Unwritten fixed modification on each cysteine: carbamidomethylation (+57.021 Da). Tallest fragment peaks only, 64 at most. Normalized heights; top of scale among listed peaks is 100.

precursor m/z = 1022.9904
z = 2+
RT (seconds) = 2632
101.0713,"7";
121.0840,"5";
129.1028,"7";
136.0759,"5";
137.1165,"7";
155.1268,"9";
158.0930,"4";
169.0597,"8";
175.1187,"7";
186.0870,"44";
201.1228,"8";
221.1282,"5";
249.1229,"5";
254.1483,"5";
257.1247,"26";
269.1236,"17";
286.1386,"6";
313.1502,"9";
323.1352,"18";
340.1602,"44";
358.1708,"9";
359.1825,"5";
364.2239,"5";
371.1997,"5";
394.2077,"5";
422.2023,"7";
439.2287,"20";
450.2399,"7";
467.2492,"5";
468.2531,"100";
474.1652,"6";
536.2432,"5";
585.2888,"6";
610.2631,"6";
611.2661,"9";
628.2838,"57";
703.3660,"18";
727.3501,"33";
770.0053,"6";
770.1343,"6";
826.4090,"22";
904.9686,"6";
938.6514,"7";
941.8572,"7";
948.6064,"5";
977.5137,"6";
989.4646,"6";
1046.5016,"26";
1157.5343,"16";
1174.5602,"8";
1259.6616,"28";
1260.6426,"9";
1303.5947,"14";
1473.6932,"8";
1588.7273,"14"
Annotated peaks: 101.0713 -> imm. Q, 136.0759 -> imm. Y, 137.1165 -> y1-H2O, 155.1268 -> y1, 158.0930 -> a2, 169.0597 -> b2-NH3, 186.0870 -> b2, 201.1228 -> internal-TV, 257.1247 -> b3, 286.1386 -> internal-DGL, 340.1602 -> b4-H2O, 358.1708 -> b4, 371.1997 -> y3, 439.2287 -> b5-H2O, 450.2399 -> y4-H2O, 468.2531 -> y4, 474.1652 -> internal-CPSE, 610.2631 -> y5-H2O, 611.2661 -> y5-NH3, 628.2838 -> y5, 727.3501 -> y6, 826.4090 -> y7, 1046.5016 -> y9, 1157.5343 -> y10-NH3, 1174.5602 -> y10, 1303.5947 -> y11, 1473.6932 -> y13, 1588.7273 -> y14
Possible identities: {"ANATVDGLEQGYVVCPSEK(+8)": "99%"}
Formula: C80[13C]6H137N21[15N]2O32S; Calculated mass: 2043.9663 Da; Matched intensity: 71%; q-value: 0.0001; Neutral mass: 2043.966 Da; Residues the ladder does not order: A1-N2, G7-L8, G11-Y12, S17-E18

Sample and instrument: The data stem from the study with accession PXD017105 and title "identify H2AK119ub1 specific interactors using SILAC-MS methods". The sample material stems from Homo sapiens. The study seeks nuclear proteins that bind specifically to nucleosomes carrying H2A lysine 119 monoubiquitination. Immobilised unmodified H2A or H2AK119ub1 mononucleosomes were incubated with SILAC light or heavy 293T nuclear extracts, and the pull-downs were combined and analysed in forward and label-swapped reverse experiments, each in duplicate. Sample conditions: strain: HEK293T; material: nuclear extract pull-down; extract: mononucleosome pull-down, in-gel digest; bait: H2AK119ub1 mononucleosome and unmodified H2A mononucleosome mixed. Proteolysis was carried out with trypsin. Instrument = Q Exactive; fragmentation = HCD.